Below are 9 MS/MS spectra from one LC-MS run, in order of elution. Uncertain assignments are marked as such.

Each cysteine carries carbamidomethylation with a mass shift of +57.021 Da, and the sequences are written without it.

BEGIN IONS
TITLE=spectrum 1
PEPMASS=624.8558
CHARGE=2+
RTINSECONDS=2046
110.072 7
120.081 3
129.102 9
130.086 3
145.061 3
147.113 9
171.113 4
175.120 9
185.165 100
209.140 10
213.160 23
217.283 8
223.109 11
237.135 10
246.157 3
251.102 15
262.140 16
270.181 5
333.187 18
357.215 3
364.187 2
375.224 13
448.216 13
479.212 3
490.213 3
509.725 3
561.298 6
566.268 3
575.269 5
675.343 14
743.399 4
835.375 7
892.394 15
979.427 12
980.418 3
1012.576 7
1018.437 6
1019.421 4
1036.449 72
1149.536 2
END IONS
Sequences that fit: {"HVLGVPLDDRK": "90%"}
Chemical formula: C55H93N17O16
Fragment matches: 110.072 [imm H], 129.102 [y_1-H2O], 130.086 [y_1-NH3], 147.113 [y_1], 209.140 [a_2], 237.135 [b_2], 743.399 [y_6], 1012.576 [y_9]
Likely co-fragmented peptide: VIGSGCNLDSAR, charge 2, m/z 624.80; its peaks: 175.120 [y_1], 213.160 [b_2], 246.157 [y_2], 270.181 [b_3], 333.187 [y_3], 357.215 [b_4], 448.216 [y_4], 561.298 [y_5], 675.343 [y_6], 835.375 [y_7], 892.394 [y_8], 979.427 [y_9], 1036.449 [y_10], 1149.536 [y_11]

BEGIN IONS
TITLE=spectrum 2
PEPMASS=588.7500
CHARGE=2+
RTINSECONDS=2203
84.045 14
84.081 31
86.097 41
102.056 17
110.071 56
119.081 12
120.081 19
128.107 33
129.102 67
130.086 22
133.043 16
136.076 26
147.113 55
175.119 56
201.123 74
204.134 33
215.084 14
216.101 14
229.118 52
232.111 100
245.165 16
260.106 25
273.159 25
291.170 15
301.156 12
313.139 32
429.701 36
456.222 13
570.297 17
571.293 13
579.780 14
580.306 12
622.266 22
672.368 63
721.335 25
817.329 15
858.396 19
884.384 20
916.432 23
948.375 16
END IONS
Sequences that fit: {"VEMSDM(ox)SFSK": "85%"}
Chemical formula: C48H77N11O19S2
Fragment matches: 84.045 [imm E-H2O], 84.081 [imm K-NH3], 102.056 [imm E], 120.081 [imm F], 129.102 [y_1-H2O], 130.086 [y_1-NH3], 147.113 [y_1], 201.123 [a_2], 229.118 [b_2], 817.329 [y_7], 884.384 [y_8-CH4SO], 948.375 [y_8]

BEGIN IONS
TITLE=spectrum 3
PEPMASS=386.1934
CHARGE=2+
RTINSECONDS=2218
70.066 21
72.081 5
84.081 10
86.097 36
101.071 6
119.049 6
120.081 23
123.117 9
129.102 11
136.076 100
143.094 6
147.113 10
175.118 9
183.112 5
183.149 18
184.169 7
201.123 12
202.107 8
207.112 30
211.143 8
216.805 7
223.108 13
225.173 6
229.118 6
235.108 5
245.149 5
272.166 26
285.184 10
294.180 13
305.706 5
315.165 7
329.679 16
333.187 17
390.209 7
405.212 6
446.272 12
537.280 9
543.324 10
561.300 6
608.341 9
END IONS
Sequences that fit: {"SFFASGR": "98%"}
Chemical formula: C35H50N10O10
Fragment matches: 120.081 [imm F], 175.118 [y_1], 207.112 [a_2], 235.108 [b_2], 390.209 [y_4], 537.280 [y_5]

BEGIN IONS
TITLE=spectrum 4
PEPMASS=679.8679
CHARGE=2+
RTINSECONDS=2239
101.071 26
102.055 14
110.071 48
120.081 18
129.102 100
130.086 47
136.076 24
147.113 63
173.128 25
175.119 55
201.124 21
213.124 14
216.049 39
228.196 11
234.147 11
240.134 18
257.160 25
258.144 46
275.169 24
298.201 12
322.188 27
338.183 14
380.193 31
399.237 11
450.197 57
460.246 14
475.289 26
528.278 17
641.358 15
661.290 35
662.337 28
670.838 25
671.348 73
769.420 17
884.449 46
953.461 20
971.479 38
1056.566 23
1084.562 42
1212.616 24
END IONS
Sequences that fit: {"RIEELQDSLQK": "99%"}
Chemical formula: C57H99N17O21
Fragment matches: 101.071 [imm Q], 102.055 [imm E], 129.102 [y_1-H2O], 130.086 [y_1-NH3], 147.113 [y_1], 173.128 [int. SL-CO], 201.124 [int. SL], 257.160 [y_2-H2O], 258.144 [y_2-NH3], 275.169 [y_2], 399.237 [b_3], 475.289 [y_4], 528.278 [b_4], 641.358 [b_5], 671.348 [precursor-NH3^2+], 769.420 [b_6], 884.449 [b_7], 953.461 [b_8-H2O], 971.479 [b_8], 1056.566 [a_9], 1084.562 [b_9], 1212.616 [b_10]

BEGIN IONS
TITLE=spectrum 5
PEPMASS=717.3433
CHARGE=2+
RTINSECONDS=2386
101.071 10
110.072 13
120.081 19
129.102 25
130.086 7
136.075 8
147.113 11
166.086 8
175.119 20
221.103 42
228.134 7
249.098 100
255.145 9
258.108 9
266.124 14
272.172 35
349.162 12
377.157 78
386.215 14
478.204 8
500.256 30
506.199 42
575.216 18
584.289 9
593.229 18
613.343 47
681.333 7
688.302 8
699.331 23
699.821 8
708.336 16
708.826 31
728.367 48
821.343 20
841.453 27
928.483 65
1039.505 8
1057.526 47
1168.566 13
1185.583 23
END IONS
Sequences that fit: {"(pyro)-QHQESLDINNPR": "99%"}
Chemical formula: C59H92N20O22
Fragment matches: 101.071 [imm Q], 110.072 [imm H], 175.119 [y_1], 221.103 [a_2], 228.134 [int. IN], 249.098 [b_2], 255.145 [y_2-NH3], 258.108 [int. QE], 266.124 [int. HQ], 272.172 [y_2], 349.162 [a_3], 377.157 [b_3], 386.215 [y_3], 478.204 [a_4], 500.256 [y_4], 506.199 [b_4], 575.216 [b_5-H2O], 584.289 [y_10-H2O^2+], 593.229 [b_5], 613.343 [y_5], 688.302 [b_6-H2O], 708.336 [precursor-H2O^2+], 708.826 [precursor-NH3^2+], 728.367 [y_6], 821.343 [b_7], 841.453 [y_7], 928.483 [y_8], 1057.526 [y_9], 1168.566 [y_10-NH3], 1185.583 [y_10]

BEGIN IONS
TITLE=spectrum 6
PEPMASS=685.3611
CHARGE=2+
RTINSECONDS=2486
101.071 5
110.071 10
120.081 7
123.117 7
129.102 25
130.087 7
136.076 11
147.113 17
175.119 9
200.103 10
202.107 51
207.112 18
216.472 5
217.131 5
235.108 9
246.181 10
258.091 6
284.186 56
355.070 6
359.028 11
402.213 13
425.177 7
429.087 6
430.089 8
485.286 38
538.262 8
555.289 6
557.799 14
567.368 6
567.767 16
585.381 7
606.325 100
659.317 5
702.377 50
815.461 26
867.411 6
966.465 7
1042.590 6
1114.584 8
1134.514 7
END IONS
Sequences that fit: {"SAPPCASPTVGVVK": "90%"}
Chemical formula: C59H100N16O19S
Fragment matches: 129.102 [y_1-H2O], 130.087 [y_1-NH3], 147.113 [y_1], 246.181 [y_2], 557.799 [y_11^2+], 606.325 [y_12^2+], 1114.584 [y_11]
Likely co-fragmented peptide: GAAQNIIPASTGAAK, charge 2, m/z 685.38; its peaks: 200.103 [b_3], 555.289 [b_6], 702.377 [y_8], 815.461 [y_9], 1042.590 [y_11]

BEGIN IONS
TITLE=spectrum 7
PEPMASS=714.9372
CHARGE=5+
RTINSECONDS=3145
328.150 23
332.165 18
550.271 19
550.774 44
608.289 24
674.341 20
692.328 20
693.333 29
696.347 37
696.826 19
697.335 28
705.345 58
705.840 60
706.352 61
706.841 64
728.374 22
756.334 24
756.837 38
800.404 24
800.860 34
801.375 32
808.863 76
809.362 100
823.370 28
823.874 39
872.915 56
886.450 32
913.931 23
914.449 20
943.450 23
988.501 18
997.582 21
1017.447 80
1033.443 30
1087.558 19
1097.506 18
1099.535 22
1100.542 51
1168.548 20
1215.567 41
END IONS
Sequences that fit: {"IVHHTSFEM(ox)M(ox)KENPLVNYTHLPTAMMDHSK": "60%"}
Fragment matches: 808.863 [b_13^2+], 809.362 [b_13^2+ M+1], 823.370 [y_14^2+], 823.874 [y_14^2+ M+1], 872.915 [y_15^2+], 913.931 [b_15^2+], 1017.447 [y_9], 1099.535 [y_19^2+]

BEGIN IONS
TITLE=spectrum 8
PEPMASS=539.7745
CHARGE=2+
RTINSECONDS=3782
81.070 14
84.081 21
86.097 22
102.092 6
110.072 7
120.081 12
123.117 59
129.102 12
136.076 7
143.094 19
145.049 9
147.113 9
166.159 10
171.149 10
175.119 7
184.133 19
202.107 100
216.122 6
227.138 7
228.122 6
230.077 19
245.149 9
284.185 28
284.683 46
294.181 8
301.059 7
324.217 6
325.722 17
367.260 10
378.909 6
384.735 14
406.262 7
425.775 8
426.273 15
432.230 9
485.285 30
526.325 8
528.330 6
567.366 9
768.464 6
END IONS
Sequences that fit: {"DNVDLVEFK": "90%"}
Chemical formula: C48H75N11O17
Fragment matches: 84.081 [imm K-NH3], 86.097 [imm L/I], 120.081 [imm F], 129.102 [y_1-H2O], 147.113 [y_1], 230.077 [b_2], 294.181 [y_2]

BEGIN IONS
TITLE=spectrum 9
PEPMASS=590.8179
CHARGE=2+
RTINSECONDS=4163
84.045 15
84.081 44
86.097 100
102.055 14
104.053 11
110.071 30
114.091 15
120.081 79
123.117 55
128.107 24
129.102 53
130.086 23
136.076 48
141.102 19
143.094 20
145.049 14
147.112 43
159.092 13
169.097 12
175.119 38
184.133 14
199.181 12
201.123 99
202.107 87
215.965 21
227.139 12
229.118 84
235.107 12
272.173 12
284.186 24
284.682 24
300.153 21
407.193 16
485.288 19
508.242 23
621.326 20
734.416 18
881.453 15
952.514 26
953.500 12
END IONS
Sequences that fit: {"VEAFLITMEK": "99%"}
Chemical formula: C54H89N11O16S
Fragment matches: 84.045 [imm E-H2O], 84.081 [imm K-NH3], 86.097 [imm L/I], 102.055 [imm E], 104.053 [imm M], 120.081 [imm F], 129.102 [y_1-H2O], 130.086 [y_1-NH3], 147.112 [y_1], 201.123 [a_2], 229.118 [b_2], 300.153 [b_3], 407.193 [y_3], 508.242 [y_4], 621.326 [y_5], 734.416 [y_6], 952.514 [y_8]

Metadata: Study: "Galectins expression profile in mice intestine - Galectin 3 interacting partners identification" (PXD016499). Sampled organism(s): Mus musculus. Sample details: strain: C57BL/6; material: jejunum enterocytes. The proteins had been digested by trypsin. Ion dissociation was performed by HCD.